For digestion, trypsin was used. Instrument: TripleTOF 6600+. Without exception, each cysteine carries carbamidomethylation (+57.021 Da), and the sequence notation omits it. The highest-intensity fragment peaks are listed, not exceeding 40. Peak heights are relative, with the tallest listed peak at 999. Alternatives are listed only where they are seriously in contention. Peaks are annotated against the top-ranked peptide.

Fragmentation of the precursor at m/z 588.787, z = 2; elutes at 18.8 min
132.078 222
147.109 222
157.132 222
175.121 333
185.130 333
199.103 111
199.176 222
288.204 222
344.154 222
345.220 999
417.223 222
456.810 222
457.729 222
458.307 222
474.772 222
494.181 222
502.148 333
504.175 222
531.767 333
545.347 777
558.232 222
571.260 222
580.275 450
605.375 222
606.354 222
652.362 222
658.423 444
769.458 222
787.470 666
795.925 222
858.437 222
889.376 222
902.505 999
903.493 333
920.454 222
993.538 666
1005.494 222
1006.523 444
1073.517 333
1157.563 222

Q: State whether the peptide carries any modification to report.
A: No modifications to list.

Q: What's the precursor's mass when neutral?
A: 1175.559 Da [(m/z − 1.00728) × 2].

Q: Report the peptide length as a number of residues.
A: The peptide is 10 residues long.

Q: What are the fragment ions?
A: 175.121 (y1 +R), 288.204 (y2 +I), 345.220 (y3 +G), 458.307 (y4 +I), 545.347 (y5 +S), 658.423 (y6 +L), 787.470 (y7 +E), 902.505 (y8 +D), 531.767 (y9++ +C), 889.376 (b8), 769.458 (y7-H2O), 580.275 (prec-NH3++)

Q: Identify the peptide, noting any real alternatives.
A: NCDELSIGIR (prob. 99%)

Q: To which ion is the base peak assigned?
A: mz=345.220; ion=y3; description=the last 3 residues (GIR), charge 1+

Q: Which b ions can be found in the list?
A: b8.